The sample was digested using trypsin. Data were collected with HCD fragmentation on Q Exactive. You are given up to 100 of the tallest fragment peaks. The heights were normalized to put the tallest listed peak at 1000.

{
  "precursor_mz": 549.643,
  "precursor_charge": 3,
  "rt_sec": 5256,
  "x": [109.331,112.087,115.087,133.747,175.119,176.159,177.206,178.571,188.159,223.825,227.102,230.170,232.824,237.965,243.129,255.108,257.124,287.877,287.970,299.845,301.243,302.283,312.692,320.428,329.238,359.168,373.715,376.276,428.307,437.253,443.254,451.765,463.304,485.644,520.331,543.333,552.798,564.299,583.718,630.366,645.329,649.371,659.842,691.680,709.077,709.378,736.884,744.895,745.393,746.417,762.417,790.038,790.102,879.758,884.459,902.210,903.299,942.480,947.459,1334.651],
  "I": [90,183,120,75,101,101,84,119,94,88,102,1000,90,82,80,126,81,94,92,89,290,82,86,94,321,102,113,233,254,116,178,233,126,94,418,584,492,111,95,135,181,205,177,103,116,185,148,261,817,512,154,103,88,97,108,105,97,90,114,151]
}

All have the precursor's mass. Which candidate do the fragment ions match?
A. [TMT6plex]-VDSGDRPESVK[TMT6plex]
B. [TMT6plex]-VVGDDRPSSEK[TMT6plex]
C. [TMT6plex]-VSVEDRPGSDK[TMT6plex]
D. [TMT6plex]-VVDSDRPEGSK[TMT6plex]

[TMT6plex]-VVDSDRPEGSK[TMT6plex], candidate D. The matched b and y ions number 3 for A, 4 for B, 3 for C and 14 for D.

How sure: high, 99%
Annotation: y1 (376.28), y2 (463.30), y3 (520.33), y4 (649.37), y5^2+ (373.72), y6^2+ (451.77), y8^2+ (552.80), y10^2+ (659.84), b1 (329.24), b2 (428.31), b3 (543.33), b4 (630.37), b5 (745.39), b8^2+ (564.30), y6-NH3^2+ (443.25), b6-NH3 (884.46), a1 (301.24), int. PE (227.10), int. SDR (359.17), R-NH3 immonium (112.09), intact tag (230.17)